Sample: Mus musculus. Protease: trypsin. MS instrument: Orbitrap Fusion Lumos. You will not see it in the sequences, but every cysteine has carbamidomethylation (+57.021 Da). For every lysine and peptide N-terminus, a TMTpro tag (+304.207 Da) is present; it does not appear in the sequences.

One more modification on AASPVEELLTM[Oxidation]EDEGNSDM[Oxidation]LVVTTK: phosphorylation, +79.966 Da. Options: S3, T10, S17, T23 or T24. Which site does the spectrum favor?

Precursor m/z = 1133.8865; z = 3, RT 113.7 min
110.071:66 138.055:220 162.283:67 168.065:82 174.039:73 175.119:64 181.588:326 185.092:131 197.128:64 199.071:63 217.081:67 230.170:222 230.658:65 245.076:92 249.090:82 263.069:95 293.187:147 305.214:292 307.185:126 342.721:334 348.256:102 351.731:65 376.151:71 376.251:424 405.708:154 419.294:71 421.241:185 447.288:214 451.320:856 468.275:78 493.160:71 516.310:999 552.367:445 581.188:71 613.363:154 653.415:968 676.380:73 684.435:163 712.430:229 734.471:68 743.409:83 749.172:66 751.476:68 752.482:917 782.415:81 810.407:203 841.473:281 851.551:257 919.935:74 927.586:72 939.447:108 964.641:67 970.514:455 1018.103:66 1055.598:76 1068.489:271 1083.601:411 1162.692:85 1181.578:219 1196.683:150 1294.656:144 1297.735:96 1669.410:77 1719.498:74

The modification resides on S3; written in full, AAS[Phospho]PVEELLTM[Oxidation]EDEGNSDM[Oxidation]LVVTTK. What is seen for b5 at 810.407, b7 at 1068.489 and b8 at 1181.578 fits S3 and does not fit T10. ion(s): b5 at 810.407, b7 at 1068.489 and b8 at 1181.578 | fits: S3 | does not fit: S17. y3 at 653.415, y4 at 752.482 and b7 at 1068.489 can be explained by S3 but not by T23.

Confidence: confident
Fragment assignments: internal PV at 197.128, internal ED-CO at 217.081, internal ED at 245.076, internal TM[Oxidation] at 249.090, internal DM[Oxidation] at 263.069, tag ion at 305.214, a1 at 348.256, internal DM[Oxidation]L at 376.151, b1 at 376.251, a2 at 419.294, b2 at 447.288, y1 at 451.320, internal TM[Oxidation]ED at 493.160, b3-H3PO4 at 516.310, y2 at 552.367, b4-H3PO4 at 613.363, y3 at 653.415, b5-H3PO4 at 712.430, y4-H2O at 734.471, y4 at 752.482, a5 at 782.415, b5 at 810.407, b6-H3PO4 at 841.473, y5 at 851.551, b6 at 939.447, y6 at 964.641, b7-H3PO4 at 970.514, b7 at 1068.489, b8-H3PO4 at 1083.601, y8-CH4SO at 1162.692, b8 at 1181.578, b9-H3PO4 at 1196.683, b9 at 1294.656, b10-H3PO4 at 1297.735